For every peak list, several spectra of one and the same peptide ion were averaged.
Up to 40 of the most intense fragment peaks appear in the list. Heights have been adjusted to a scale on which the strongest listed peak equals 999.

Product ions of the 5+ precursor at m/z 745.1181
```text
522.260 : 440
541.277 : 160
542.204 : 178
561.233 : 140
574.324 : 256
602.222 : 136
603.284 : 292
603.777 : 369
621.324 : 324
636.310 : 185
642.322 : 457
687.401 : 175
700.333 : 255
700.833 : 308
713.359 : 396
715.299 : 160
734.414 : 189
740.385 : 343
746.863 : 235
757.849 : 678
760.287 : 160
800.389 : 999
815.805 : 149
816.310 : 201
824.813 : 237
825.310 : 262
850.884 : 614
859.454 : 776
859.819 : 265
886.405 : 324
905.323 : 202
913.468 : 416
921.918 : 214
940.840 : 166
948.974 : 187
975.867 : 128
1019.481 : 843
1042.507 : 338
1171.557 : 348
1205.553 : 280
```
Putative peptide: QAEETC[Carbamidomethyl]ADDQKGDAEC[Carbamidomethyl]AAAWDEVEELSATASHAR
ID confidence: 90%
Lower-ranked matches: none
Mods: carbamidomethylation on C6 and carbamidomethylation on C16
Theoretical neutral mass: 3720.5540 Da
Stretches of unproven order: Q1-D8, D9-A14, C16-A17, E22-V23, A30-R34
Ion assignments: 541.277 is y5; 542.204 is b5-NH3; 642.322 is y6; 700.333 is y13²⁺; 700.833 is y13²⁺ 13C; 713.359 is y7; 757.849 is y14²⁺; 760.287 is b14²⁺; 800.389 is y8; 815.805 is b15-H2O²⁺; 816.310 is b15-NH3²⁺; 824.813 is b15²⁺; 825.310 is b15²⁺ 13C; 850.884 is y15²⁺; 886.405 is y16²⁺; 905.323 is b8; 913.468 is y9; 921.918 is y17²⁺; 975.867 is b18²⁺; 1042.507 is y10; 1171.557 is y11

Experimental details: Biological source: Zea mays. Fragmented using CID.